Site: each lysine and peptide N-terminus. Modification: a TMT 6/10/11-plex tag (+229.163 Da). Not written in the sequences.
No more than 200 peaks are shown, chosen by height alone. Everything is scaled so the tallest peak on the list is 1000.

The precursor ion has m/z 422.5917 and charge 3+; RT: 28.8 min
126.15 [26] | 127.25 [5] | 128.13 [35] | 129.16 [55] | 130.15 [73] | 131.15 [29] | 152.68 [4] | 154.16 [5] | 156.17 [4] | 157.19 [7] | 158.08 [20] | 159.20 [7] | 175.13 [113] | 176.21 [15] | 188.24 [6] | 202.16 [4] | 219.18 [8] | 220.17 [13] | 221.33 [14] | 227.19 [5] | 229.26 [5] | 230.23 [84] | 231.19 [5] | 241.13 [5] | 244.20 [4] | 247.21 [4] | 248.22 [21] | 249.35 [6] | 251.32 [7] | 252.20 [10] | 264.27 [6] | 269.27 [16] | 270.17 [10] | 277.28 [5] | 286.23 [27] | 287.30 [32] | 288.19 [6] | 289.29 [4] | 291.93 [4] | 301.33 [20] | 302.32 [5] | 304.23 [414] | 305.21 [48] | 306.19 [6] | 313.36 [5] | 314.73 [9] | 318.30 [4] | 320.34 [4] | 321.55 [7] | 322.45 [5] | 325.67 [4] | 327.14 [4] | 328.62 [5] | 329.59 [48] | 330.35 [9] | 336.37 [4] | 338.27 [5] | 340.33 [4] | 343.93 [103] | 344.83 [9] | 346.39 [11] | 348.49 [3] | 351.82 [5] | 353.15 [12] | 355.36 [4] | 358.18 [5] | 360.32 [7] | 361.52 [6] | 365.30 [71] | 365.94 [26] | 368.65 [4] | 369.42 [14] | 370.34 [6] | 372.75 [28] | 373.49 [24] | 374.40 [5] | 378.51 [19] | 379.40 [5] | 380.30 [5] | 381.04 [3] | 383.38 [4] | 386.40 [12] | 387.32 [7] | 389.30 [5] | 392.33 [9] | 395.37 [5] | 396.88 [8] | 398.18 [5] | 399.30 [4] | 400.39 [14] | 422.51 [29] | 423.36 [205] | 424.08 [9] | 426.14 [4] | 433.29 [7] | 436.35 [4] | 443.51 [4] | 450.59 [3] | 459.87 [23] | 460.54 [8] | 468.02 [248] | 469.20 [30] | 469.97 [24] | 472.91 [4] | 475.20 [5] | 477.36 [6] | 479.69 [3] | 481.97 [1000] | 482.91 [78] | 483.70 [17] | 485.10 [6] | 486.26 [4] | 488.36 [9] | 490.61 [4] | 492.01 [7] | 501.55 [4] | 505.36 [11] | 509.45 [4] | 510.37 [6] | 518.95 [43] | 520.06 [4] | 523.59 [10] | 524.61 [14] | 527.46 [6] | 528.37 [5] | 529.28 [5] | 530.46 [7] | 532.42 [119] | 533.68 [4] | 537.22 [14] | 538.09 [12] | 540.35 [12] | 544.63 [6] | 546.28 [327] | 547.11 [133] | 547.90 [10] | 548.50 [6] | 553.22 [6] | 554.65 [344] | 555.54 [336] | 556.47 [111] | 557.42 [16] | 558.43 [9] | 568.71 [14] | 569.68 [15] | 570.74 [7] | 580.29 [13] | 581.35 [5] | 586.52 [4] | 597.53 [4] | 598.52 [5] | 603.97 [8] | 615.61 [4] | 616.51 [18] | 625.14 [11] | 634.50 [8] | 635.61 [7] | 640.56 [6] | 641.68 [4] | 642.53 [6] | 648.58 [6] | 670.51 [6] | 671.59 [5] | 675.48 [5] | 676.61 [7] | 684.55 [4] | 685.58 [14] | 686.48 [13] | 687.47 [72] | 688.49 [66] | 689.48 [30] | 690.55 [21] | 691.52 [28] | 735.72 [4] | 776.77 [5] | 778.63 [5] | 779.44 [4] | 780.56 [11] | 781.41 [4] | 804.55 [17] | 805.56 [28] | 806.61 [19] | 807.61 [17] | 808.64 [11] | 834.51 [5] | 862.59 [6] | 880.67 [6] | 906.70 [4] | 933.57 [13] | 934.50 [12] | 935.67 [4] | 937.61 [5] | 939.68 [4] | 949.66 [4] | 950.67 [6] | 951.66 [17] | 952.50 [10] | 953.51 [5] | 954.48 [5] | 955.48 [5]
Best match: VLHNLRER
Chance of being right: 95%
Also possible: none close
Modified residues: only the fixed ones; Molecular formula: C52[13C]4H97N18[15N]O14; Precursor error: -2.7 ppm; Bond coverage: 3 of 7
Labelled peaks: 175.13 y1; 230.23 y5^3; 286.23 y2-H2O; 304.23 y2; 343.93 y5^2; 481.97 b6^2; 546.28 b7^2; 687.47 y5

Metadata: Origin (species): Homo sapiens. Sample details: extract: KDM4C chromatin immunoprecipitation (RIME). Protein digestion was performed with trypsin. Spectra were acquired by CID fragmentation; the instrument was LTQ Orbitrap Velos. MS2 resolution: low (0.5 m/z tolerance).